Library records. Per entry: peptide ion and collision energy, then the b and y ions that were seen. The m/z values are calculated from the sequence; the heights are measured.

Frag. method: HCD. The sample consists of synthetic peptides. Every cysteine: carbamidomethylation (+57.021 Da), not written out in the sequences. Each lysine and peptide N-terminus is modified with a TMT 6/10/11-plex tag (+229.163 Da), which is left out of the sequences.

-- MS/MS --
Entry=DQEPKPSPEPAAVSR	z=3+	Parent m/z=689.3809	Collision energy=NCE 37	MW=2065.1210
No. | ProductMz | int | label
1 | 175.119 | 36 | y1
2 | 262.151 | 7 | y2
3 | 300.677 | 3 | y6++
4 | 345.197 | 42 | b1
5 | 361.219 | 4 | y3
6 | 413.725 | 2 | y8++
7 | 432.257 | 5 | y4
8 | 473.256 | 23 | b2
9 | 503.294 | 3 | y5
10 | 528.808 | 100 | b5++
11 | 577.335 | 4 | b6++
12 | 600.346 | 71 | y6
13 | 602.298 | 63 | b3
14 | 620.851 | 34 | b7++
15 | 669.377 | 2 | b8++
16 | 684.396 | 8 | y11++
17 | 699.351 | 4 | b4
18 | 729.389 | 3 | y7
19 | 732.922 | 65 | y12++
20 | 733.898 | 75 | b9++
21 | 782.425 | 4 | b10++
22 | 797.444 | 5 | y13++
23 | 817.943 | 19 | b11++
24 | 826.442 | 34 | y8
25 | 853.462 | 32 | b12++
26 | 861.473 | 15 | y14++
27 | 902.996 | 6 | b13++
28 | 913.474 | 8 | y9
29 | 946.512 | 16 | b14++
30 | 1010.527 | 60 | y10
31 | 1056.609 | 3 | b5
32 | 1464.837 | 2 | y12
33 | 1466.789 | 1 | b9

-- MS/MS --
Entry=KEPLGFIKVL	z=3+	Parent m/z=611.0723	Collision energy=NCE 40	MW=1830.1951
No. | ProductMz | int | label
1 | 132.102 | 1 | y1
2 | 231.170 | 10 | y2
3 | 294.218 | 23 | b1++
4 | 294.718 | 5 | y3++
5 | 358.739 | 100 | b2++
6 | 407.265 | 43 | b3++
7 | 463.807 | 32 | b4++
8 | 492.318 | 50 | b5++
9 | 558.373 | 16 | y8++
10 | 565.852 | 59 | b6++
11 | 587.428 | 16 | b1
12 | 588.428 | 41 | y3
13 | 622.394 | 22 | b7++
14 | 622.894 | 15 | y9++
15 | 701.512 | 14 | y4
16 | 716.471 | 15 | b2
17 | 801.023 | 1 | b8++
18 | 813.523 | 2 | b3
19 | 848.581 | 7 | y5
20 | 905.602 | 21 | y6
21 | 926.608 | 4 | b4
22 | 983.629 | 6 | b5
23 | 1018.686 | 5 | y7
24 | 1115.739 | 18 | y8
25 | 1130.697 | 11 | b6
26 | 1243.781 | 5 | b7
27 | 1244.782 | 7 | y9

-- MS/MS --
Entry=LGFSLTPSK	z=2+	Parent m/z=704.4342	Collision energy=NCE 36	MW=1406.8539
No. | ProductMz | int | label
1 | 343.254 | 45 | b1
2 | 376.276 | 41 | y1
3 | 400.276 | 24 | b2
4 | 547.344 | 20 | b3
5 | 560.361 | 100 | y3
6 | 634.376 | 38 | b4
7 | 661.408 | 45 | y4
8 | 747.460 | 42 | b5
9 | 774.492 | 12 | y5
10 | 848.508 | 50 | b6
11 | 861.524 | 23 | y6
12 | 1008.593 | 9 | y7
13 | 1032.593 | 4 | b8
14 | 1065.614 | 40 | y8

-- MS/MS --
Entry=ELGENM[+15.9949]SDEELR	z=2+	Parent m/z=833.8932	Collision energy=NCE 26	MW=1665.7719
No. | ProductMz | int | label
1 | 175.119 | 37 | y1
2 | 288.203 | 86 | y2
3 | 359.213 | 51 | b1
4 | 417.246 | 20 | y3
5 | 472.297 | 32 | b2
6 | 529.318 | 8 | b3
7 | 546.288 | 100 | y4
8 | 654.790 | 2 | y11++
9 | 658.361 | 27 | b4
10 | 661.315 | 6 | y5
11 | 748.347 | 8 | y6
12 | 772.404 | 13 | b5
13 | 919.439 | 8 | b6
14 | 1009.425 | 12 | y8
15 | 1121.498 | 39 | b8
16 | 1138.468 | 2 | y9
17 | 1195.490 | 13 | y10
18 | 1250.541 | 10 | b9
19 | 1308.574 | 16 | y11
20 | 1379.583 | 25 | b10
21 | 1492.667 | 10 | b11

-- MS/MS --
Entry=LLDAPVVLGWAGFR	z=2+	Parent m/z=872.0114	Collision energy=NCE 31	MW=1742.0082
No. | ProductMz | int | label
1 | 175.119 | 11 | y1
2 | 343.254 | 51 | b1
3 | 379.209 | 3 | y3
4 | 450.246 | 4 | y4
5 | 456.338 | 24 | b2
6 | 571.365 | 100 | b3
7 | 636.325 | 1 | y5
8 | 642.402 | 23 | b4
9 | 693.347 | 5 | y6
10 | 739.455 | 1 | b5
11 | 806.431 | 3 | y7
12 | 838.524 | 5 | b6
13 | 905.499 | 2 | y8
14 | 937.592 | 5 | b7
15 | 1050.676 | 2 | b8
16 | 1101.620 | 10 | y10
17 | 1107.698 | 2 | b9
18 | 1172.657 | 13 | y11
19 | 1287.684 | 2 | y12

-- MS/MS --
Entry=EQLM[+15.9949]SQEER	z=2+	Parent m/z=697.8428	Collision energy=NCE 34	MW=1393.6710
No. | ProductMz | int | label
1 | 175.119 | 100 | y1
2 | 304.162 | 64 | y2
3 | 359.213 | 48 | b1
4 | 398.169 | 8 | y6++
5 | 433.204 | 7 | y3
6 | 487.271 | 27 | b2
7 | 561.263 | 11 | y4
8 | 600.355 | 41 | b3
9 | 648.295 | 16 | y5
10 | 747.391 | 24 | b4
11 | 795.330 | 5 | y6
12 | 834.423 | 10 | b5
13 | 908.414 | 6 | y7
14 | 962.481 | 8 | b6
15 | 1036.473 | 13 | y8
16 | 1091.524 | 20 | b7
17 | 1220.567 | 15 | b8